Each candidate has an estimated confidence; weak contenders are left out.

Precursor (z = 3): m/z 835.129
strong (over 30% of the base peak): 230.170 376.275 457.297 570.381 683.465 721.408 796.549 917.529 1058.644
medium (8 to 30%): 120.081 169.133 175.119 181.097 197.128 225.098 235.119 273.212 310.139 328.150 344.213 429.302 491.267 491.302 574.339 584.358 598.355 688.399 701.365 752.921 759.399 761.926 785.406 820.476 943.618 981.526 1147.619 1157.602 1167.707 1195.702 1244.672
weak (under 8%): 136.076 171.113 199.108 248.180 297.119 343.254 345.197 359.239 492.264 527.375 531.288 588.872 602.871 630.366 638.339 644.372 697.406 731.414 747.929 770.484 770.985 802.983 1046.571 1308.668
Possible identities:
1. (tmt)-NLLLLFDHPTEPVFM(ox)DK(tmt) [high]
Modifications: a TMT 6/10/11-plex tag on the N-terminus, oxidation on M15 and a TMT 6/10/11-plex tag on K17
Share of listed intensity explained: 85%
Backbone bonds with an ion: 14 of 16
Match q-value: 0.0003
Measured neutral mass: 2502.365 Da
Labelled peaks: 120.081 [immonium F] | 169.133 [PV-CO internal] | 171.113 [PT-CO internal] | 181.097 [PT-H2O internal] | 197.128 [PV internal] | 199.108 [PT internal] | 230.170 [cleaved tag] | 235.119 [HP internal] | 310.139 [PTE-H2O internal] | 328.150 [PTE internal] | 344.213 [b(1)] | 376.275 [y(1)] | 429.302 [a(2)] | 457.297 [b(2)] | 491.267 [y(6)++] | 491.302 [y(2)] | 570.381 [b(3)] | 574.339 [y(3)-CH4SO] | 598.355 [b(8)++] | 638.339 [y(3)] | 683.465 [b(4)] | 688.399 [b(10)-H2O++] | 697.406 [b(10)++] | 721.408 [y(4)-CH4SO] | 752.921 [b(11)-H2O++] | 761.926 [b(11)++] | 785.406 [y(4)] | 796.549 [b(5)] | 820.476 [y(5)-CH4SO] | 917.529 [y(6)-CH4SO] | 943.618 [b(6)] | 981.526 [y(6)] | 1046.571 [y(7)-CH4SO] | 1058.644 [b(7)] | 1147.619 [y(8)-CH4SO] | 1167.707 [a(8)] | 1195.702 [b(8)] | 1244.672 [y(9)-CH4SO] | 1308.668 [y(9)]

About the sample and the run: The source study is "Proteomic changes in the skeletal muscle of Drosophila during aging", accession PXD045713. Origin (species): Drosophila melanogaster. The sample: run type: fraction series; strain: w1118; material: thorax (skeletal muscle), male; mixed conditions: age 1 week and 8 weeks; fraction: 13. The protease here was trypsin. Setup: Orbitrap Fusion, HCD.